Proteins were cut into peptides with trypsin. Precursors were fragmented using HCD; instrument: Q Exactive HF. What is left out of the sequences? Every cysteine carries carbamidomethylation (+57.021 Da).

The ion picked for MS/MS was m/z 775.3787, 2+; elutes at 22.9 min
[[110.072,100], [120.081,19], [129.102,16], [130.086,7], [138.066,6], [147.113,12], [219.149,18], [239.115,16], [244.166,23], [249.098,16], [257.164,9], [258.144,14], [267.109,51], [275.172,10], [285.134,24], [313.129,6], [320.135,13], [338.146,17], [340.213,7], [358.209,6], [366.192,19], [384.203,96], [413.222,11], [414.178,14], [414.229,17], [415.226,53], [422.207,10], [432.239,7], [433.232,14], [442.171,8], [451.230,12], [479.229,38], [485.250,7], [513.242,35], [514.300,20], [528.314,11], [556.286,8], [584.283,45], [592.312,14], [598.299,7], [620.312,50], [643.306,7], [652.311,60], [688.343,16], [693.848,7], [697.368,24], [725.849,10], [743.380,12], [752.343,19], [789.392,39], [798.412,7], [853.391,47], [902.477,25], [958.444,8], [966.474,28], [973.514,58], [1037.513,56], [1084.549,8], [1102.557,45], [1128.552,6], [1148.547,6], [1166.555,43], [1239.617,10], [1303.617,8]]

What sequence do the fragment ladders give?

From precursor m/z 775.3787 and charge 2+, the neutral mass comes to 1548.743 Da.

y ladder as read from the C-terminus, with water plus a proton (19.018) as the base:
y1 147.113: +128.095 = K
y2 275.172: +128.059 = Q
y3 422.207: +147.035 = M(+15.99)
y4 479.229: +57.022 = G
y5 592.312: +113.083 = L/I
y6 752.343: +160.031 = C(+57.02)
y7 853.391: +101.048 = T
y8 966.474: +113.083 = L/I
y9 1037.513: +71.039 = A
y10 1166.555: +129.042 = E
y11 1303.617: +137.062 = H
From the final y ion to the whole peptide (MH+): 246.13 = a gap that could be F + V

We read the b series from the N-terminus, starting from a proton (1.007):
b? 384.203: +383.196 = an unread stretch
b? 513.242: +129.039 = E
b? 584.283: +71.041 = A
b? 697.368: +113.085 = L/I
b? 798.412: +101.044 = T
b? 958.444: +160.032 = C(+57.02)
b? 1128.552: +170.108 = a gap that could be A + V, or G + L/I
Step from the last b ion to MH+ less water: 403.19 = an unread stretch

These steps get as far as [246.13]HEALTCLGM[Oxidation]QK, leaving the gaps open. Mass does not tell L from I, so L stands for either.

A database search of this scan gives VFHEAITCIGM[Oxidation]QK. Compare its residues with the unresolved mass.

Gap 246.13 -> VF (246.137)
Its calculated mass is 1548.743 Da, and the precursor gives 1548.743.

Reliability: 0.99
Assigned peaks:
110.072  immonium H
384.203  b3
652.311  y11++
973.514  y9-CH4SO
1037.513  y9
267.109  int HE
620.312  y11-CH4SO++
853.391  y7
584.283  b5
1102.557  y10-CH4SO
1166.555  y10
789.392  y7-CH4SO
479.229  y4
513.242  b4
966.474  y8
902.477  y8-CH4SO
285.134  int FH
697.368  b6
366.192  b3-H2O
752.343  y6
120.081  immonium F
219.149  a2
338.146  int HEA
249.098  int HE-H2O
688.343  y6-CH4SO
129.102  y1-H2O
239.115  int HE-CO
414.178  int FHE
258.144  y2-NH3
592.312  y5
320.135  int HEA-H2O
743.380  prec-CH4SO++
147.113  y1
451.230  int HEAI
528.314  y5-CH4SO
725.849  y12++
1239.617  y11-CH4SO
422.207  y3
275.172  y2
1303.617  y11
958.444  b8
556.286  a5
485.250  a4
798.412  b7
643.306  y11-H2O++
693.848  y12-CH4SO++
130.086  y1-NH3
358.209  y3-CH4SO
1148.547  y10-H2O
1128.552  b10